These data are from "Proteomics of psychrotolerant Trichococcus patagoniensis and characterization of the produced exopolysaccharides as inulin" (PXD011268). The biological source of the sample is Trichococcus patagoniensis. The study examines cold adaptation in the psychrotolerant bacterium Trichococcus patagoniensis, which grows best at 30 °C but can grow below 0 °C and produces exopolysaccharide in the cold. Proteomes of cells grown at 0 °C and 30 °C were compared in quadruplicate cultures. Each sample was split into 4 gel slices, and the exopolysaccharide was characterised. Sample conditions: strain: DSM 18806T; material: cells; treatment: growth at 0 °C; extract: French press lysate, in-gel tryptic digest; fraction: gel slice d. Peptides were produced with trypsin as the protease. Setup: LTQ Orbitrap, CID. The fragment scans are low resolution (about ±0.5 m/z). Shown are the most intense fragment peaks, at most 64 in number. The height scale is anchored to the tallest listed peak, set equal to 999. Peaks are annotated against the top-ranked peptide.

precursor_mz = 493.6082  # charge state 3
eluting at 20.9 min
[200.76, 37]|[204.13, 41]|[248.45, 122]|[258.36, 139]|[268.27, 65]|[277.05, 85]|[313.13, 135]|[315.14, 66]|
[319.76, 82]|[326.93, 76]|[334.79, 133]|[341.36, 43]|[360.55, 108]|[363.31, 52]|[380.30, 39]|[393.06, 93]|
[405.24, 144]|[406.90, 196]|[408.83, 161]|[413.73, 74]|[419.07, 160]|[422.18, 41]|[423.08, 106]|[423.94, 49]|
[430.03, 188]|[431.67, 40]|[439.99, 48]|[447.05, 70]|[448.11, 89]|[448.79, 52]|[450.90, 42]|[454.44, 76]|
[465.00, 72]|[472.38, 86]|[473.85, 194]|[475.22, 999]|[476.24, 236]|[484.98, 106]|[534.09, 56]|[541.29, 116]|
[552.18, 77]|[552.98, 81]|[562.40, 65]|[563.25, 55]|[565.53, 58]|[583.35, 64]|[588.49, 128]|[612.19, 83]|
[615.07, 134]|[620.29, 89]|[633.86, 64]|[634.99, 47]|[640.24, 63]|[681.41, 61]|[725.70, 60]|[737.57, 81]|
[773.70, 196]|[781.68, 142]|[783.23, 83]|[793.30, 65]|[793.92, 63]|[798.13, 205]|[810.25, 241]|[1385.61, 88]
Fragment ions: b4 2+ = 200.76, y2 = 204.13, b7 2+ = 341.36, b8-H2O 2+ = 413.73, b8 2+ = 423.08, y5 = 475.22, y5 M+1 = 476.24, b7 = 681.41, y7 = 798.13
Top hit: IGTKAPLYC[Carbamidomethyl]TAVGK
Assignment confidence: strong, 95%
Modified residues: carbamidomethylation on C9
Chemical formula: C66H111N17O19S
Calculated monoisotopic mass: 1477.7963 Da
Precursor mass error: +4.4 ppm
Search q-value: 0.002